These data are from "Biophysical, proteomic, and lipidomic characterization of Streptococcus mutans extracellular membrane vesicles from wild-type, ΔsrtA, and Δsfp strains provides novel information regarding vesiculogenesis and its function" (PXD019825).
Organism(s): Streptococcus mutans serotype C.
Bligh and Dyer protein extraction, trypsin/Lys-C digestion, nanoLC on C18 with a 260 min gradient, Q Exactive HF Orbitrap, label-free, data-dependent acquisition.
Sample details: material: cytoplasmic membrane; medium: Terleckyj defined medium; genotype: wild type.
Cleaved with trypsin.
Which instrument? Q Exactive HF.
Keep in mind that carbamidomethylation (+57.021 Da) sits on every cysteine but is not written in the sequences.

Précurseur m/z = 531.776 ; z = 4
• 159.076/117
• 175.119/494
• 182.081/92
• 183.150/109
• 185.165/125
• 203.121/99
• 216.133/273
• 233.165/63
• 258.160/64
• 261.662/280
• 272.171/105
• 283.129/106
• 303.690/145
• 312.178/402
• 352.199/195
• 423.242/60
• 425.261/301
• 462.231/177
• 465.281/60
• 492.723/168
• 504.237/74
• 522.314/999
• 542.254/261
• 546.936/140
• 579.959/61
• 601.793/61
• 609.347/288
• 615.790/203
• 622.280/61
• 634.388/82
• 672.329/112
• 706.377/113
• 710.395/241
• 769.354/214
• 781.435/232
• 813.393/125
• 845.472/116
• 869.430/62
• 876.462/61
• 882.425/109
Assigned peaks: {"175.119": "y1 +R", "312.178": "y2 +H", "425.261": "y3 +I", "522.314": "y4 +P", "261.662": "y4²⁺", "609.347": "y5 +S", "710.395": "y6 +T", "781.435": "y7 +A", "462.231": "b4", "492.723": "b8²⁺", "542.254": "b9²⁺ +V", "615.790": "b10²⁺ +F", "672.329": "b11²⁺ +I", "159.076": "a2", "622.280": "PQCHV internal"}
Hits: {"DAKFPQCHVFIATSPIHR": "99%"}
Mods: only the fixed ones
Molecular formula: C96H146N28O25S
Monoisotopic mass: 2123.0735 Da
Backbone bonds with an ion: 11 of 17
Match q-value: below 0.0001
Organism: Streptococcus mutans
Precursor neutral mass: 2123.075 Da